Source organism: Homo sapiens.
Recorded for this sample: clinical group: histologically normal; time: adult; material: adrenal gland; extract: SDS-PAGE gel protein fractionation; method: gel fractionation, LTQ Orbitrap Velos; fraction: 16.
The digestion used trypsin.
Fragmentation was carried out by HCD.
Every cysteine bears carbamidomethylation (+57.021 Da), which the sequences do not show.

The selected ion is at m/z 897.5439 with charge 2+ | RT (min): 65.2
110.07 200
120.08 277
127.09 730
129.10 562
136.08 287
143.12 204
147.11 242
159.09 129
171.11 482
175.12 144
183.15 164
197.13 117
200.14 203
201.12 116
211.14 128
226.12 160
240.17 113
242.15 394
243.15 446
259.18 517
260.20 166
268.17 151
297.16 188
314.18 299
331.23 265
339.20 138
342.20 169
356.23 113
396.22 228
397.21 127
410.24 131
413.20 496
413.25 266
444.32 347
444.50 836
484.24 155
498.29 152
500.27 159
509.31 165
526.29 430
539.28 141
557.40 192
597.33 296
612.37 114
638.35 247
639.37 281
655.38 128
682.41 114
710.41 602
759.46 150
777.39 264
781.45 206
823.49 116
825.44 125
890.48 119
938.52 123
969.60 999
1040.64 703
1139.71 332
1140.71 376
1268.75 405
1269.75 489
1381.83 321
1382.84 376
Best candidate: VAAK[Carbamyl]LEVAPISDIIAIK, probability 0.90; alternatively [Carbamyl]-VAAKLEVAPISDIIAIK, probability 0.05
Too few site-determining ions to place the modification firmly.
Explained intensity: 57%; Protein's organism: Homo sapiens; Precursor neutral mass: 1793.073 Da; Stretches of unproven order: V1-A2, P9-I10, S11-D12
Peak assignments, taking the likeliest candidate: y9 at 969.60, y10 at 1040.64, y1-H2O at 129.10, int. PISD at 413.20, y12 M+1 at 1269.75, b2 at 171.11, int. PISDI at 526.29, y12 at 1268.75, b3 at 242.15, y13 M+1 at 1382.84, y11 M+1 at 1140.71, y4 at 444.32, y11 at 1139.71, y13 at 1381.83, int. AAK[Carbamyl] at 314.18, int. PISDII at 639.37, b4 at 413.25, y3 at 331.23, b6-NH3 at 638.35, y1 at 147.11, b4-NH3 at 396.22, a2 at 143.12, y5 at 557.40, int. LEV at 342.20, y2 at 260.20, b5-NH3 at 509.31, int. VAP at 268.17, y7 at 759.46, b6 at 655.38, int. EVAP at 397.21, y13-H2O^2 at 682.41, int. AK[Carbamyl]L at 356.23